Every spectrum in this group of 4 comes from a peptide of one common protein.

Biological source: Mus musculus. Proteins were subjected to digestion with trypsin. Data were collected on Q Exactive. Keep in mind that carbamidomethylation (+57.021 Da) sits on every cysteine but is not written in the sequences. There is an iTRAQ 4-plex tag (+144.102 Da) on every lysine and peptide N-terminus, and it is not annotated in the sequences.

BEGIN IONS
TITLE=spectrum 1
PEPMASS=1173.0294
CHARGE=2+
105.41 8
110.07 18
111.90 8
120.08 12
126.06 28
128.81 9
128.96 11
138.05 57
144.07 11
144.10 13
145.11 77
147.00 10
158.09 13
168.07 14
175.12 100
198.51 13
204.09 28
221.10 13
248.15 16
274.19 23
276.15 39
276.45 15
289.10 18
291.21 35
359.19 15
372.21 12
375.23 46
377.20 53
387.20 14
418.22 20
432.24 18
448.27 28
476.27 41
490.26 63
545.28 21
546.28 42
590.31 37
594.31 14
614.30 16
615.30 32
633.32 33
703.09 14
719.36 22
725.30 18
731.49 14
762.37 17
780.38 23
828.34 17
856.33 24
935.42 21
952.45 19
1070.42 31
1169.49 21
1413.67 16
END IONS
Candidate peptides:
  MTVNESEQLVSCSMDDTVR, 0.99
Peaks accounted for:
y1 175.12
y2 274.19
y3 375.23
y4 490.26
y9 1070.42
y10 1169.49
b1 276.15
b2 377.20
b3 476.27
b4 590.31
b5 719.36
b7 935.42
y1-NH3 158.09
b2-H2O 359.19
a1 248.15
a3 448.27
whole tag 145.11

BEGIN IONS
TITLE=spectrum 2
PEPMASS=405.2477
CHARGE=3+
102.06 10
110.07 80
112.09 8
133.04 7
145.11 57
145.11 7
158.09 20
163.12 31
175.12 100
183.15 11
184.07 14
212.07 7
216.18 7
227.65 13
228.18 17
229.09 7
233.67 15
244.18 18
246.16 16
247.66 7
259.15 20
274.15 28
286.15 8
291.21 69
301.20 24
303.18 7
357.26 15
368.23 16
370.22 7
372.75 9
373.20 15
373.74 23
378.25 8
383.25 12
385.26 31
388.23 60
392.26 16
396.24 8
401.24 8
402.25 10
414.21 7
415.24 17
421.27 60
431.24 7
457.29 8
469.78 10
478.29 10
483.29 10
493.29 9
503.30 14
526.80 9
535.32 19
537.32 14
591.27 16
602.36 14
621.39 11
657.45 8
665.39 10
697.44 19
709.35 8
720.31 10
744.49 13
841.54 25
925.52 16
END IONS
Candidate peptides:
  NNPSKPLR, 0.99
Peaks accounted for:
y1 175.12
y3 385.26
y4 657.45
y5 744.49
y5 2+ 372.75
y6 841.54
y6 2+ 421.27
y7 2+ 478.29
b1 259.15
b2 373.20
b5 2+ 415.24
y1-NH3 158.09
y3-NH3 368.23
y7-NH3 2+ 469.78
internal PSK 457.29
R-NH3 immonium 112.09
whole tag 145.11

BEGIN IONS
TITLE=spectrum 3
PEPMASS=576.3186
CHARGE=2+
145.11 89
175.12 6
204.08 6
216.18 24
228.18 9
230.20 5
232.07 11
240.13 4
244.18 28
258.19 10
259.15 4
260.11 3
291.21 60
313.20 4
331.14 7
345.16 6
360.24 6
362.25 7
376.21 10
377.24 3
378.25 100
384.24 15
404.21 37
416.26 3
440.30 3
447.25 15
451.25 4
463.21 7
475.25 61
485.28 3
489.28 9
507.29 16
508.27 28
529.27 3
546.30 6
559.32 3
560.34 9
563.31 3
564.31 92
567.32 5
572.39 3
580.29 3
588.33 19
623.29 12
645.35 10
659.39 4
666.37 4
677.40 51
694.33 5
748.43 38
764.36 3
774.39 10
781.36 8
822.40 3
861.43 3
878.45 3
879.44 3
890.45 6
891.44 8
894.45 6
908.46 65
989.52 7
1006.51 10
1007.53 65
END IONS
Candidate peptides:
  VCALGESK, 0.99
Peaks accounted for:
y1 291.21
y2 378.25
y3 507.29
y4 564.31
y5 677.40
y6 748.43
y7 908.46
b1 244.18
b2 404.21
b3 475.25
b4 588.33
b5 645.35
b6 774.39
b7 861.43
y2-H2O 360.24
y3-H2O 489.28
y4-H2O 546.30
y5-H2O 659.39
y7-H2O 890.45
y7-NH3 891.44
a1 216.18
a2 376.21
a3 447.25
a4 560.34
precursor-H2O 2+ 567.32
internal CA-CO 204.08
internal CA 232.07
internal CAL 345.16
whole tag 145.11

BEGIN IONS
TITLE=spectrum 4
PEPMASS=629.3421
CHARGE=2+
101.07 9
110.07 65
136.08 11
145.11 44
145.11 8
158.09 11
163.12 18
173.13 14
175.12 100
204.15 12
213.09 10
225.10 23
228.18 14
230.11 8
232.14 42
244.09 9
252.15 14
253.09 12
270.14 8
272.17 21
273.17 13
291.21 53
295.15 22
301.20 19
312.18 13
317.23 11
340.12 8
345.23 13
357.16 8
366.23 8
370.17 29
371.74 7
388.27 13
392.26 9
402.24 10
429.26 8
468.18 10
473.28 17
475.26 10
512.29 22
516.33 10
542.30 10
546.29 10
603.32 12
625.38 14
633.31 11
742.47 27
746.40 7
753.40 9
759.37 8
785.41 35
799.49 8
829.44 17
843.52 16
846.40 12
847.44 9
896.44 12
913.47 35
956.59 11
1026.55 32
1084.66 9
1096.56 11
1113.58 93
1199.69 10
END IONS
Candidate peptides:
  SIQCLTVHR, 0.90
Peaks accounted for:
y1 175.12
y2 312.18
y4 512.29
y5 625.38
y6 785.41
y7 913.47
y8 1026.55
b1 232.14
b2 345.23
b3 473.28
b4 633.31
b5 746.40
b6 847.44
y1-NH3 158.09
y2-NH3 295.15
y7-NH3 896.44
b6-H2O 829.44
a1 204.15
a2 317.23
Q immonium 101.07
H immonium 110.07
whole tag 145.11

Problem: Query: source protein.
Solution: WD repeat-containing protein 1 (Wdr1, O88342).

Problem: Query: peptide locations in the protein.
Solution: VCALGESK (224-231), NNPSKPLR (307-314), SIQCLTVHR (322-330), MTVNESEQLVSCSMDDTVR (371-389).

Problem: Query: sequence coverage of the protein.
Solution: 44 of 606 residues (7%).